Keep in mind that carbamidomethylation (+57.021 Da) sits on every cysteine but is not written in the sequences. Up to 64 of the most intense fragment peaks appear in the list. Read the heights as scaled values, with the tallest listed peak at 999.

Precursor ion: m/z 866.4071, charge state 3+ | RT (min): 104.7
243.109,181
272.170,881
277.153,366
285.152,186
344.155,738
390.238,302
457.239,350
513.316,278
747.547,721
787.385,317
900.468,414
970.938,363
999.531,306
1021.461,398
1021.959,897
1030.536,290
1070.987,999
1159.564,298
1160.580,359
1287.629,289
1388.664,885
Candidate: TAGNIVTGDDHQTQCVLNCGALPR (99%)
Elemental formula: C105H173N35O38S2; Bonds covered: 12 of 23; Observed mass: 2596.199 Da
Ions assigned:
- y19++, 1070.987
- y18++ M+1, 1021.959
- y12, 1388.664
- y2, 272.170
- b4, 344.155
- y8, 900.468
- y18++, 1021.461
- y17++, 970.938
- b5, 457.239
- y7, 787.385
- y9, 999.531
- y10, 1159.564
- y11, 1287.629
- y5, 513.316
- int(GNI), 285.152
- int(AGN), 243.109

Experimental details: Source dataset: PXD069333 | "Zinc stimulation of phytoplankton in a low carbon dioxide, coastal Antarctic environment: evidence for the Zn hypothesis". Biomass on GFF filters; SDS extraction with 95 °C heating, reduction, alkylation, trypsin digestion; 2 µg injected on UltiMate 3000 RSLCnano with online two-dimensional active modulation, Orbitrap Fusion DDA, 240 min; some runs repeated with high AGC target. The sample: organism: marine phytoplankton community (marine metagenome); material: seawater particulate biomass on GFF filter; setting: coastal Antarctic surface ocean, shipboard incubation. Digestion: trypsin. Recorded on Orbitrap Fusion.